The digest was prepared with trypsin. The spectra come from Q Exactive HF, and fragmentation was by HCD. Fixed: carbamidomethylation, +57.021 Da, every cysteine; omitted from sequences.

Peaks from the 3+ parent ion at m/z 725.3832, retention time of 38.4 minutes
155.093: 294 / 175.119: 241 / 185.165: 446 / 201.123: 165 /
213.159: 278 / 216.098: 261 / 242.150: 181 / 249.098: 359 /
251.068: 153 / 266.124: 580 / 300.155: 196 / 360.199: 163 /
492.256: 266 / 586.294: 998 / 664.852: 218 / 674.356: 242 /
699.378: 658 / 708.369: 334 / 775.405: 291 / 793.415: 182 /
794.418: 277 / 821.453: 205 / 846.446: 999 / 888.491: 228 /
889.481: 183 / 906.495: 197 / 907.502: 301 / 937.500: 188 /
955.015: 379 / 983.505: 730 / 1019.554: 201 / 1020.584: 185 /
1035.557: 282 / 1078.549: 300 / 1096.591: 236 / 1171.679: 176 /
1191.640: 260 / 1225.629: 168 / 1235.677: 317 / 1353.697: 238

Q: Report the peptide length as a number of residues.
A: Peptide length = 18 residues.

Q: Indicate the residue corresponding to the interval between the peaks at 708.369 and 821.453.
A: Observed difference: 113.084. Matching residue: leucine or isoleucine (L/I). Residue mass: 113.084.

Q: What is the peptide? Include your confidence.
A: HQLETVIQELHFLPEQGR
Reliability: high, 99%

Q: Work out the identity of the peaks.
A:
mz,ion
175.119,y(1)
185.165,internal VI-CO
201.123,internal TV
213.159,internal VI
242.150,internal QL
249.098,b(2)-NH3
266.124,b(2)
360.199,y(3)
492.256,y(8)(2+)
586.294,y(5)
664.852,b(11)(2+)
699.378,y(6)
708.369,b(6)
821.453,b(7)
846.446,y(7)
955.015,y(16)(2+)
983.505,y(8)
1078.549,b(9)
1096.591,y(9)
1191.640,b(10)
1225.629,y(10)
1353.697,y(11)
Further peaks fit a co-eluting peptide: GEIIFLTGAGSGIGR [z=2] - b(3) 300.155, y(8) 674.356, y(9) 775.405, y(10) 888.491, y(11) 1035.557